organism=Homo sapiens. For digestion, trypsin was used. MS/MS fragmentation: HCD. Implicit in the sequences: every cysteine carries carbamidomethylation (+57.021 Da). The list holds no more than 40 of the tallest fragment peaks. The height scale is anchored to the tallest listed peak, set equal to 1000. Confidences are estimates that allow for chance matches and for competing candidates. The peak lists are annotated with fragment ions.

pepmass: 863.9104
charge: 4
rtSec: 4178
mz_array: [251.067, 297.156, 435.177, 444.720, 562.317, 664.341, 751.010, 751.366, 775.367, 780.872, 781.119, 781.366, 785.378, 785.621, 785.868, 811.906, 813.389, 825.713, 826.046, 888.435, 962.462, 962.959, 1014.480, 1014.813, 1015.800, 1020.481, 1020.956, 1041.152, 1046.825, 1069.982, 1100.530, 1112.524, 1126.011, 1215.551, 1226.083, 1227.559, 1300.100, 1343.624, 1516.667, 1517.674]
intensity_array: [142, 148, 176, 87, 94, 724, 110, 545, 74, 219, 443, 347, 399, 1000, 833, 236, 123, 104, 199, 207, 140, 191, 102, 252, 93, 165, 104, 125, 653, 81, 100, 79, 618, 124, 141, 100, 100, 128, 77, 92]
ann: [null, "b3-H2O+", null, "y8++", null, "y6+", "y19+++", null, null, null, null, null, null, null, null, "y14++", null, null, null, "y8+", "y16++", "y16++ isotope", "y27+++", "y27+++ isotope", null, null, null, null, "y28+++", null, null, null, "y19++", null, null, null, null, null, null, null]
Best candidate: VSQPPGTTSFSLPDDWDNRTSYLHSPFSTGR [90%]
Modified residues: none
Monoisotopic mass: 3451.6069 Da
Error: +1.6 ppm
Explained intensity: 36%
Bonds covered: 7 of 30
Source protein: Lysine-specific demethylase 5B (KDM5B, Q9UGL1)
Protein positions: 1304-1334
Observed mass: 3451.612 Da